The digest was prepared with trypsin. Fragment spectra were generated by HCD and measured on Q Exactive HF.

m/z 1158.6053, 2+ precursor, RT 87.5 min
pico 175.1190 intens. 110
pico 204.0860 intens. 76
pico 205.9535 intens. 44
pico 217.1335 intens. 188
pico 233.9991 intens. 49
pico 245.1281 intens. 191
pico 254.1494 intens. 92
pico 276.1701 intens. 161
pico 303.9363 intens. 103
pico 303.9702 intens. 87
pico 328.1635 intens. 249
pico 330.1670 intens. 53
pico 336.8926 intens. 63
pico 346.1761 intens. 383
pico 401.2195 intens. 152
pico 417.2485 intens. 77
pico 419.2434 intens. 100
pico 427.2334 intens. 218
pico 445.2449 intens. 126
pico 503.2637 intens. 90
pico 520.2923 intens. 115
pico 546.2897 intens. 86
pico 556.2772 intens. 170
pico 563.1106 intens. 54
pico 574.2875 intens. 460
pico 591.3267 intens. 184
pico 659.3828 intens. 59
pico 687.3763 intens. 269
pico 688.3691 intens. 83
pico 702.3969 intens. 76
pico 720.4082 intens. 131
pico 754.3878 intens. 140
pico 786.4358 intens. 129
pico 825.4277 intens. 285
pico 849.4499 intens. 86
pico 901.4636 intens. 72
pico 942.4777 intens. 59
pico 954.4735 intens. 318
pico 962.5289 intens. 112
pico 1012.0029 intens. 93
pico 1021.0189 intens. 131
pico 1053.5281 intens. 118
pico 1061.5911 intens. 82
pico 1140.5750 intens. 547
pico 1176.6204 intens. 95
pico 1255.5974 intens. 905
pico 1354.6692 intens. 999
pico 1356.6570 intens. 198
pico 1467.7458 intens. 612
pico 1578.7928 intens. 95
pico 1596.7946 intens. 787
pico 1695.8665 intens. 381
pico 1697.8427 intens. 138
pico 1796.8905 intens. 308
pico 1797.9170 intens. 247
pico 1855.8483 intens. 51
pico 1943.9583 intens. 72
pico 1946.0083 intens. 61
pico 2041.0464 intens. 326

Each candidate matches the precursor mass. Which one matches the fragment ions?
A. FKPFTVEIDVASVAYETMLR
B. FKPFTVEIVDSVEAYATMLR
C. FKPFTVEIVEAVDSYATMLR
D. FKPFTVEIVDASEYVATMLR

B
Match counts for b and y ions: 17 for A, 24 for B, 19 for C and 20 for D.

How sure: 99%
What each peak is: y_1 at 175.1190; PF-CO internal at 217.1335; PF internal at 245.1281; b_2 at 276.1701; PFT-H2O internal at 328.1635; TVE internal at 330.1670; PFT internal at 346.1761; y_3 at 419.2434; PFTV internal at 445.2449; b_4-NH3 at 503.2637; b_4 at 520.2923; PFTVE internal at 574.2875; y_5 at 591.3267; b_6-H2O at 702.3969; b_6 at 720.4082; y_6 at 754.3878; y_7 at 825.4277; b_7 at 849.4499; y_8 at 954.4735; b_8 at 962.5289; y_18-H2O++ at 1012.0029; y_18++ at 1021.0189; y_9 at 1053.5281; b_9 at 1061.5911; y_10 at 1140.5750; b_10 at 1176.6204; y_11 at 1255.5974; y_12 at 1354.6692; y_13 at 1467.7458; y_14-H2O at 1578.7928; y_14 at 1596.7946; y_15 at 1695.8665; b_16 at 1796.8905; y_17 at 1943.9583; y_18 at 2041.0464